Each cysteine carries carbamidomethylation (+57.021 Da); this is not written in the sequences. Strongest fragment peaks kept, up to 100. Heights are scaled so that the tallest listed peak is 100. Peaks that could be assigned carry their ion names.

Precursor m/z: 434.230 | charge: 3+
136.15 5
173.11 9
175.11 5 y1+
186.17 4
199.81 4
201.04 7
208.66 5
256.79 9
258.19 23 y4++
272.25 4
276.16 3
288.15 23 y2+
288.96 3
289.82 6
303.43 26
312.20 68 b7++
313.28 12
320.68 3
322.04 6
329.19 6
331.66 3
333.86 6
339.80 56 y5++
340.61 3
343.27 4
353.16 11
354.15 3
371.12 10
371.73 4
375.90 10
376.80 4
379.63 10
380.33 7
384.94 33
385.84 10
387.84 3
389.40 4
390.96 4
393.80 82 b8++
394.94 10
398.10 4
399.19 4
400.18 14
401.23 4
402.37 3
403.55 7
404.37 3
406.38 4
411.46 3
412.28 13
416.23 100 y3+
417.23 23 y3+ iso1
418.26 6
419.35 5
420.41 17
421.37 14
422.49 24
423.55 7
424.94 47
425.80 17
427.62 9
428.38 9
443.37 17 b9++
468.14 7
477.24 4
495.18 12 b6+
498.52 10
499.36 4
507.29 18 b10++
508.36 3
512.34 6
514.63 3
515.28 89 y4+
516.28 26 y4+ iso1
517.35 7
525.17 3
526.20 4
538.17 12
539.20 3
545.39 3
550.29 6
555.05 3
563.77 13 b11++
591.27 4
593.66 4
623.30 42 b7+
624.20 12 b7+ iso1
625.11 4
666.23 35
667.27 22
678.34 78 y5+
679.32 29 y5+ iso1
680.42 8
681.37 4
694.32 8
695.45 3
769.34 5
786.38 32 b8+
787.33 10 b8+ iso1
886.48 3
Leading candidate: GHTAAGQYVQLR, 99%
Share of listed intensity explained: 54%
Bond coverage: 6 of 11
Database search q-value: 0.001
From protein: FAD-binding FR-type domain-containing protein (KP509_08G048700, A0A8T2UAA9)
Organism: Ceratopteris richardii
Observed mass: 1299.668 Da
Order taken from the database: G1-G6

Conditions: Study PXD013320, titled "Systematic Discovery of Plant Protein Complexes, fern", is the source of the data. Sample from Ceratopteris richardii. Conditions of this sample: run type: fraction series; material: frond extract; extract: native extract, size exclusion chromatography. Proteins were digested with trypsin. The peptides were measured on Orbitrap Fusion. Fragment tolerance: 0.5 m/z.